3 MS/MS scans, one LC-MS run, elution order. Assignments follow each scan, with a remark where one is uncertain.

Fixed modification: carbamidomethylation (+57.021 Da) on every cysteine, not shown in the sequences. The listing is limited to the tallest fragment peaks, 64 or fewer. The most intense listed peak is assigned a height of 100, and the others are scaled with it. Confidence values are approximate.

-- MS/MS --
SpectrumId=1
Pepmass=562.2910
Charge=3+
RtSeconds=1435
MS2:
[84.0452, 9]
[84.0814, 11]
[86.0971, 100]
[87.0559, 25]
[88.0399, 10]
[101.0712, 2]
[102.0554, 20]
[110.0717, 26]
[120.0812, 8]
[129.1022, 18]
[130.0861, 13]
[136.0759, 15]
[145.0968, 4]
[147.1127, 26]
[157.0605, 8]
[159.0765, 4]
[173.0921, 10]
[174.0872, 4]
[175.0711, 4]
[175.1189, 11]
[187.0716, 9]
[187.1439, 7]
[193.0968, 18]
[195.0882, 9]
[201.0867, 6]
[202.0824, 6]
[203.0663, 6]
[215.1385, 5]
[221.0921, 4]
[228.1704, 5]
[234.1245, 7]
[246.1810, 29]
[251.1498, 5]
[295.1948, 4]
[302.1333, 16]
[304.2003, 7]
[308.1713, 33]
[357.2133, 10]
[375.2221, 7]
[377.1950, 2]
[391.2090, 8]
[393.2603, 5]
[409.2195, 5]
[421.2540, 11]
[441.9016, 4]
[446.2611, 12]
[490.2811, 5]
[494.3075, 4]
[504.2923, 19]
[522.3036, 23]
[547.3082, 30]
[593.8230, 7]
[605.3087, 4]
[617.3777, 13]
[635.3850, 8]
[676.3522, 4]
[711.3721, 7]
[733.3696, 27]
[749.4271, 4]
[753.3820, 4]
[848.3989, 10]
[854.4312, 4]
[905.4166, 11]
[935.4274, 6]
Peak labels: nothing assigned
Possible peptides: none found
Observed mass: 1683.851 Da
Seems to contain ions of: IGHLTINSDGETAEVK (3+), giving y1 147.1127, y2 246.1810, b3 308.1713, y3 375.2221, b4 421.2540, y4 446.2611, b5 522.3036, y5 547.3082, b6 635.3850, y6 676.3522, y7 733.3696, b7 749.4271, y8 848.3989, y9 935.4274

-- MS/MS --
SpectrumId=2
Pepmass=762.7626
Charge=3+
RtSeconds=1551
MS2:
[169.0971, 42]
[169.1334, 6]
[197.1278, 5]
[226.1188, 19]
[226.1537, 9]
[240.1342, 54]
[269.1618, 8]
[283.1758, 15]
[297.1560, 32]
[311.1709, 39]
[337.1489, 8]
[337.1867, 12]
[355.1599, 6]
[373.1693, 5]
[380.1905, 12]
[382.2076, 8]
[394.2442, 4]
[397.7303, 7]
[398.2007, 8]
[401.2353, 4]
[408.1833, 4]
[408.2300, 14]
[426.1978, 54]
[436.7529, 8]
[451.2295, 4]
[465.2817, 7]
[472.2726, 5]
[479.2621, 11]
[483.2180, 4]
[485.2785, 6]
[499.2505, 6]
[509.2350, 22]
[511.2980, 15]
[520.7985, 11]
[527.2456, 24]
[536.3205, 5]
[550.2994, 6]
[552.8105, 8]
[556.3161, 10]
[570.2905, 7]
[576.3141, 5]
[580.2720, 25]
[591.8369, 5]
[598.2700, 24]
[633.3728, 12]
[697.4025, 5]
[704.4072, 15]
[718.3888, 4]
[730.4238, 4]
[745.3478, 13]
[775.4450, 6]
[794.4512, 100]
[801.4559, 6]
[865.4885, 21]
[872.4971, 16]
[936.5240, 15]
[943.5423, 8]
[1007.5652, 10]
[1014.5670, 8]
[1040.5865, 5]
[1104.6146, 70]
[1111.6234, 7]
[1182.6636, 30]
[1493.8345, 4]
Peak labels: nothing assigned
Possible peptides: no reliable match
Observed mass: 2285.266 Da

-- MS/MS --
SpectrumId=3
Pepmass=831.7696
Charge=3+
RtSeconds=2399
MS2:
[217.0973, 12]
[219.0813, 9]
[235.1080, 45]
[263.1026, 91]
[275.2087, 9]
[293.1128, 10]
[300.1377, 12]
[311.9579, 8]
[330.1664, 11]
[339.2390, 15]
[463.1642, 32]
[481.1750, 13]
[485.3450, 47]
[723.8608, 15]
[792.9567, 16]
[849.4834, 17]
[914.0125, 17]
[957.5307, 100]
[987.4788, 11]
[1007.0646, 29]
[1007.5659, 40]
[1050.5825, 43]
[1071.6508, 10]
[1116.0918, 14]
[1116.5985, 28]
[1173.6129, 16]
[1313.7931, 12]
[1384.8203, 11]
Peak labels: nothing assigned
Possible peptides: not identified
Observed mass: 2492.287 Da

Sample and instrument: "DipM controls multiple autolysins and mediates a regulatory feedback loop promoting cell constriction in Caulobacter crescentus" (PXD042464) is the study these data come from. Organism(s): Caulobacter vibrioides. Sample details: strain: NA1000 derivative; material: cells; extract: anti-FLAG co-immunoprecipitation after formaldehyde crosslinking. The enzyme used for digestion was trypsin. Peptides were fragmented with HCD and the spectra were recorded on Q Exactive Plus.